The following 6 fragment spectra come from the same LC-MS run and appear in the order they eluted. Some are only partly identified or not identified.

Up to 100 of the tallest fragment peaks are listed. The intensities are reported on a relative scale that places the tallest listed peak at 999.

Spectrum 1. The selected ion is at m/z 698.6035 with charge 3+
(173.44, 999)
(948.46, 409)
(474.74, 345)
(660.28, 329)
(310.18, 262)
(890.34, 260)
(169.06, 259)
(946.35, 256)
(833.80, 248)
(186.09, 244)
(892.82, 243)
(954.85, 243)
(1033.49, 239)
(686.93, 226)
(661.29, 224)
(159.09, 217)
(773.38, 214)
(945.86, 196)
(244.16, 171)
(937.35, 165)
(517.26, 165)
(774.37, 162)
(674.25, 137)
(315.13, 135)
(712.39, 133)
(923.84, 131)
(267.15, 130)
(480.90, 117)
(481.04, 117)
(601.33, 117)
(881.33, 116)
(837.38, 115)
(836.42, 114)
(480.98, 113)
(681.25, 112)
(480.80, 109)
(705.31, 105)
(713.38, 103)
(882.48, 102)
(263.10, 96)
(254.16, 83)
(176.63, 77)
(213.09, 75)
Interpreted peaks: y2 310.18; y13 2+ 833.80; y14 2+ 890.34; y15 2+ 954.85; b2 186.09; b3 315.13; y14-H2O 2+ 881.33; y15-H2O 2+ 945.86; y15-NH3 2+ 946.35; b2-NH3 169.06
Best candidate: GQELC(cm)ADYSENTFTEYK with a calcium ion in place of two protons (+37.947 Da) (unlocalised)
Posterior probability: 40%

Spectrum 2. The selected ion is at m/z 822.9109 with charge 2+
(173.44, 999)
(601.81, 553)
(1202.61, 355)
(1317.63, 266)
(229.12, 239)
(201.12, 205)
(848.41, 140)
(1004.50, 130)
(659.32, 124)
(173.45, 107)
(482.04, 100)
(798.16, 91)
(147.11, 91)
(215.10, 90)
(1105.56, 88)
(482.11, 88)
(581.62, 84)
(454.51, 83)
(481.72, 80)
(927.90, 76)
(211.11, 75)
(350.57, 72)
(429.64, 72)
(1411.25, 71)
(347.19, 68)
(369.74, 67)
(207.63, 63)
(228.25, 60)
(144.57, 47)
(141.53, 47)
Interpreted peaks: y1 147.11; y3 347.19; y7 848.41; y8 1004.50; y9 1105.56; y10 1202.61; y10 2+ 601.81; y11 1317.63; y11 2+ 659.32; b2 229.12; b2-H2O 211.11; a2 201.12; internal-VD 215.10
Best candidate: EVVDPTK(fo)C(cm)NLLAEK
Posterior probability: 85%
Could also be: EVVDPT(fo)KC(cm)NLLAEK - 5%
Modified residues: formylation on K7 and carboxymethylation on C8; Precursor error: -0.2 ppm

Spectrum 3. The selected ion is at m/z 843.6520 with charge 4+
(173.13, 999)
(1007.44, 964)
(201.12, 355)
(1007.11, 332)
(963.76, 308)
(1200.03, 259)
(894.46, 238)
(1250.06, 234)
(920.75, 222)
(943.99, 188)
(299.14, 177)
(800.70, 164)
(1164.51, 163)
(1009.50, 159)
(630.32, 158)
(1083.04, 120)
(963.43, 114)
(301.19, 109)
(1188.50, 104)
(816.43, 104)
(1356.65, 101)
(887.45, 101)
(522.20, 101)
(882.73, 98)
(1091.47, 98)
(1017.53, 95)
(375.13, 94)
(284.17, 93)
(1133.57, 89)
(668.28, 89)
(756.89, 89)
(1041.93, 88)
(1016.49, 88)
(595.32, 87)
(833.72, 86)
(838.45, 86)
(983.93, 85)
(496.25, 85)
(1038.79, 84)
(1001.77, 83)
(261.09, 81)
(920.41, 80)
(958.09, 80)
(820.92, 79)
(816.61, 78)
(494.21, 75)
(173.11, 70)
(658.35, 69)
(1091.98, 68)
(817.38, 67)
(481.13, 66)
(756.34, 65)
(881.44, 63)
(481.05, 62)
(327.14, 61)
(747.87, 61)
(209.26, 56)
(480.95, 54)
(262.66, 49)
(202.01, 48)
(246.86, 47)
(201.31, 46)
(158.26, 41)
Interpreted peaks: y2 284.17; y4 496.25; y5 595.32; y7 838.45; y13 2+ 756.89; y14 2+ 820.92; y15 2+ 894.46; y16 2+ 943.99; y17 2+ 1009.50; y18 2+ 1083.04; y19 2+ 1133.57; b2 327.14; y13-H2O 2+ 747.87; b12-H2O 1188.50; a2 299.14
Best candidate: YYGGGYGSTQATFMVFQALAQYQKDVPDHK via the M+1 peak
Posterior probability: 90%
Modified residues: none

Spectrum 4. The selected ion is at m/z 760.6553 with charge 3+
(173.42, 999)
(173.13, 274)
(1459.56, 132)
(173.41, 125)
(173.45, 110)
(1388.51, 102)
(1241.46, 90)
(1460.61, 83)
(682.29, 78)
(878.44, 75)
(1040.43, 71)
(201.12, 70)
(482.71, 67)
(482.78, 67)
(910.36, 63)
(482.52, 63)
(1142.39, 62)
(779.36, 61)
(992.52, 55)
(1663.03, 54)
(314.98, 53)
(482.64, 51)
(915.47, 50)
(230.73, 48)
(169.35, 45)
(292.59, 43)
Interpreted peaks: y9 1142.39; y10 1241.46; y11 1388.51; y12 1459.56; y15 2+ 910.36; y17 2+ 1040.43; b2 201.12; a2 173.13
Best candidate: TVMENFVAFVDK(cm)C(cm)C(cm)AADDK
Posterior probability: 35%

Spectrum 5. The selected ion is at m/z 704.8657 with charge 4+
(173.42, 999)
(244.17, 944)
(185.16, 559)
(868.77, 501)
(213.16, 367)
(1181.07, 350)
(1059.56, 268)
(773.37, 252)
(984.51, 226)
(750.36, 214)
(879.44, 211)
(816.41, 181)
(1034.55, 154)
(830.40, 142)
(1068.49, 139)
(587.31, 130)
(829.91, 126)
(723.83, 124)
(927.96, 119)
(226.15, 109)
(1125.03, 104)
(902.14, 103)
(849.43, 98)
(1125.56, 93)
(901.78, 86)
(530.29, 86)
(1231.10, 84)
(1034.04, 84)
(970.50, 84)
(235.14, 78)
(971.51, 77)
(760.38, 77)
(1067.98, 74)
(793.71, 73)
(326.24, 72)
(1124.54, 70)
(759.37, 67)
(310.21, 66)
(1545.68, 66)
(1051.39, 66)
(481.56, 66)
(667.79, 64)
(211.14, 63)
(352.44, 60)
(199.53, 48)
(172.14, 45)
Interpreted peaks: y2 244.17; y5 587.31; y6 750.36; y7 849.43; y9 1059.56; y9 2+ 530.29; y22 3+ 868.77; y23 3+ 901.78; b2 213.16; b3 326.24; b13 2+ 773.37; b14 2+ 829.91; b15 2+ 879.44; b16 2+ 927.96; b17 2+ 984.51; b18 2+ 1034.04; y2-H2O 226.15; a2 185.16; internal-PL 211.14; internal-LVP 310.21; b18 2+ M+1 1034.55
Best candidate: IVLLDESFHPLNELVPLVYVEDPK with a calcium ion in place of two protons (+37.947 Da) (unlocalised)
Posterior probability: 40%

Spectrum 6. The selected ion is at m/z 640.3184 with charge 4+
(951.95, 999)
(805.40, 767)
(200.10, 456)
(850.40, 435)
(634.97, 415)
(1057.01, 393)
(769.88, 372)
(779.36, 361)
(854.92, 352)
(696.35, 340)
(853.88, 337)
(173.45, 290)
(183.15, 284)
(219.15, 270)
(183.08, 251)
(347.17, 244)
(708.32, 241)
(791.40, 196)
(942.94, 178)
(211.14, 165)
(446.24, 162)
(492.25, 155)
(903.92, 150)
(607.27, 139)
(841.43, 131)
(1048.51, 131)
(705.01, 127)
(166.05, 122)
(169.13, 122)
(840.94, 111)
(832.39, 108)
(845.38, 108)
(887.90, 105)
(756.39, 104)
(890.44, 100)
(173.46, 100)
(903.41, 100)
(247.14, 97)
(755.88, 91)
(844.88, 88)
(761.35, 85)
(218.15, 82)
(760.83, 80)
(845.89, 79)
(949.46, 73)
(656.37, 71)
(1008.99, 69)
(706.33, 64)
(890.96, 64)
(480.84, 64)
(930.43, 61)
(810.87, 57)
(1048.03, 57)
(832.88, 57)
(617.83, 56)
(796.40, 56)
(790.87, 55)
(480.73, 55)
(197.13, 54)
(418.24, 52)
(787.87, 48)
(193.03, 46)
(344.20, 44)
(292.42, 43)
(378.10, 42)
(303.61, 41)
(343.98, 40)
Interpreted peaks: y2 218.15; y4 492.25; y5 607.27; y6 708.32; y7 779.36; y8 850.40; y9 949.46; y14 2+ 760.83; y16 2+ 853.88; y17 2+ 903.41; y18 2+ 951.95; y20 2+ 1057.01; b2 200.10; b3 347.17; b4 446.24; y7-H2O 761.35; y8-H2O 832.39; y16-H2O 2+ 844.88; y16-NH3 2+ 845.38; y18-H2O 2+ 942.94; y20-NH3 2+ 1048.51; b2-NH3 183.08; a4 418.24; internal-VP-CO 169.13; internal-PL-CO 183.15; internal-VP 197.13; internal-PL 211.14; internal-FV-CO 219.15; internal-FV 247.14; internal-TDC(cm) 378.10
Best candidate: AQFVPLPVSVSVEFAVAATDC(cm)IAK with a calcium ion in place of two protons (+37.947 Da) (unlocalised)
Posterior probability: 90%

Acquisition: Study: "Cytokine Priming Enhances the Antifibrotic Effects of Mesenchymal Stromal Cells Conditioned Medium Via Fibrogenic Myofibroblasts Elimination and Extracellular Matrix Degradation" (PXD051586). The sample was sourced from Homo sapiens. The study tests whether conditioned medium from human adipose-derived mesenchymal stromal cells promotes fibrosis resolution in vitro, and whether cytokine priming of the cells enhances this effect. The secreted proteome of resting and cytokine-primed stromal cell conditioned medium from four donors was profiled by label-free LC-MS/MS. Sample conditions: strain: adipose-derived mesenchymal stromal cells; material: conditioned medium; treatment: none (resting); extract: proteins retained on 3 kDa filter. The enzyme used for digestion was trypsin. The experiment used Orbitrap Fusion as its mass spectrometer.